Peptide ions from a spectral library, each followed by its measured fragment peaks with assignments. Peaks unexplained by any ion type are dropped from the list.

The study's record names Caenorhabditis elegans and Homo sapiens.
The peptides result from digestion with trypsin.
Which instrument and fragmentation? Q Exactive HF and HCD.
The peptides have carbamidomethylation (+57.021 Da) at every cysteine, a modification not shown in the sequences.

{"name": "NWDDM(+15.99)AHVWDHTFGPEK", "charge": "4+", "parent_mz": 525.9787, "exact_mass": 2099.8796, "x": [147.113,159.092,187.108,258.144,273.135,276.156,373.208,378.094,399.201,403.200,408.206,430.230,538.238,550.246,558.757,577.298,600.924,608.294,676.826,678.348,815.399,930.432,1116.514,1215.577], "I": [92,100,11,16,63,14,38,9,14,9,17,71,10,9,12,59,21,13,20,47,14,18,21,12], "ion": ["y1","Imm-W","y3++","y2-H2O","a2","y2","y3","internal DDM(+15.99)","y7-H2O++","internal TFGP","y7++","y4","internal HVWD","y9-NH3++","y9++","y5","y15+++","y10++","y11++","y6","y7","y8","y9","y10"]}
Match confidence: confident

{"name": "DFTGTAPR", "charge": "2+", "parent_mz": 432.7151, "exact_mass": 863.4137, "x": [70.066,74.061,88.040,112.087,120.081,131.082,141.066,155.082,158.093,159.076,169.097,173.092,175.119,221.129,231.113,235.108,242.136,245.093,249.123,255.145,263.103,272.172,292.660,326.181,343.207,346.139,366.194,426.243,444.259,483.269,501.278,584.312,602.326], "I": [12,9,7,4,45,4,2,2,6,6,2,4,33,5,5,100,3,3,3,21,14,11,7,2,6,2,2,2,14,4,32,5,41], "ion": ["Imm-P","Imm-T","a1","Imm-R-NH3","Imm-F","internal TG-CO","internal TG-H2O","internal TA-H2O","y1-NH3","internal TG","internal AP","internal TA","y1","internal FT-CO","internal FT-H2O","a2","y5-H2O++","b2-H2O","internal FT","y2-NH3","b2","y2","y6-H2O++","y3-NH3","y3","b3-H2O","y7-H2O++","y4-H2O","y4","y5-H2O","y5","y6-H2O","y6"]}
Match confidence: confident

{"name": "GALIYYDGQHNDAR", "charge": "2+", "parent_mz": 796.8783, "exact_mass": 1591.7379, "x": [110.072,112.087,129.066,136.075,158.092,175.119,199.181,214.156,227.176,242.150,246.156,249.159,277.154,279.098,299.140,327.132,327.239,355.237,361.184,367.135,390.238,399.188,456.699,475.227,538.232,595.257,611.251,612.286,619.764,676.303,740.338,780.339,895.368,912.395,1058.425,1075.455,1220.509,1221.502,1238.520,1351.600], "I": [13,2,5,18,3,17,10,7,6,100,58,8,4,3,6,3,13,14,5,2,2,6,3,7,8,3,2,13,12,2,3,4,3,29,3,44,3,6,62,11], "ion": ["Imm-H","Imm-R-NH3","b2","Imm-Y","y1-NH3","y1","internal LI-CO","a3","internal LI","b3","y2","internal IY-CO","internal IY","internal YD","internal YY-CO","internal YY","a4","b4","y3","internal HND","internal LIY","y7++","y8++","y4","y9++","y5-NH3","y10-NH3++","y5","y10++","y11++","y6","y7-NH3","y8-NH3","y8","y9-NH3","y9","y10-H2O","y10-NH3","y10","y11"]}
Match confidence: confident